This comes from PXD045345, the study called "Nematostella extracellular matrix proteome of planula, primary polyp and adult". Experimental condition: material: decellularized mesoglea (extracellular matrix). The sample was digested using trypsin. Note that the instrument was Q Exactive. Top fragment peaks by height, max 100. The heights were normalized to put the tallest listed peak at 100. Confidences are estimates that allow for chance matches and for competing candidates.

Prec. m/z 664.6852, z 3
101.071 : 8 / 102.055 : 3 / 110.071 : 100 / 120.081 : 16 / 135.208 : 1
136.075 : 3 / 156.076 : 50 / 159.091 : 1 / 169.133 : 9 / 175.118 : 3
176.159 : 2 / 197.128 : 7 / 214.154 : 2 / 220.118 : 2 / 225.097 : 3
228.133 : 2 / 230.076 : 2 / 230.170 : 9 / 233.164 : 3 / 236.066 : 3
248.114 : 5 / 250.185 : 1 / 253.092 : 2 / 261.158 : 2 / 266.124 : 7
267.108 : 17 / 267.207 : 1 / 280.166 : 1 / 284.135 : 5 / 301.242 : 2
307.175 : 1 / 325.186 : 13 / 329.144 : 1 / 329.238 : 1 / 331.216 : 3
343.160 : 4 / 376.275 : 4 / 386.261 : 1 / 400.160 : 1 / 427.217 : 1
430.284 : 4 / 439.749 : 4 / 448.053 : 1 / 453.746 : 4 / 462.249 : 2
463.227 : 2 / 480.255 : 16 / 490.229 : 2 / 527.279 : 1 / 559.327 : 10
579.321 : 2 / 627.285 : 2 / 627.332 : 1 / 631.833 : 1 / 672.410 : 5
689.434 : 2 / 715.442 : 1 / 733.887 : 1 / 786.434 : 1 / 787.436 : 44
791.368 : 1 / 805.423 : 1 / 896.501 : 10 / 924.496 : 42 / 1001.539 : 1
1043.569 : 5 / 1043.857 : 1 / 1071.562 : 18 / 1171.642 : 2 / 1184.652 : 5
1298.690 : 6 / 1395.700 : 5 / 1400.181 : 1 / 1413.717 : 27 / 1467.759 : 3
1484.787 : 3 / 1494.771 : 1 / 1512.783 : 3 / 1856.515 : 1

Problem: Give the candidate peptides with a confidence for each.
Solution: [TMT6plex]-TVELDHFLNDVPVQH
Estimated confidence: confident, 99%
Next best: none in contention

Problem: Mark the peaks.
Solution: 110.071 imm. H; 156.076 y1; 787.436 b5; 924.496 b6; 1413.717 b10; 1071.562 b7; 267.108 y2-NH3; 120.081 imm. F; 480.255 y4; 325.186 internal PVQ; 896.501 a6; 559.327 b3; 230.170 tag ion; 169.133 internal VP-CO; 101.071 imm. Q; 266.124 y2-H2O; 197.128 internal VP; 1298.690 b9; 1043.569 a7; 672.410 b4; 1395.700 b10-H2O; 1184.652 b8; 284.135 y2; 430.284 b2; 343.160 internal LND; 453.746 b6-H2O++; 1512.783 b11; 331.216 b1; 1484.787 a11; 233.164 internal FL-CO; 102.055 imm. E; 225.097 internal DH-CO; 230.076 internal ND; 490.229 internal FLND; 261.158 internal FL; 228.133 internal LN; 463.227 y4-NH3; 579.321 y5; 253.092 internal DH; 329.144 internal NDV; 1494.771 b11-H2O; 791.368 y7-NH3; 805.423 b12++; 527.279 b7-H2O++; 400.160 internal DHF

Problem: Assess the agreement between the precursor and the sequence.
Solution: Expected m/z 664.6845; deviation +1.1 ppm.

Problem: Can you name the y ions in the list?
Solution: y1, y2, y4 and y5.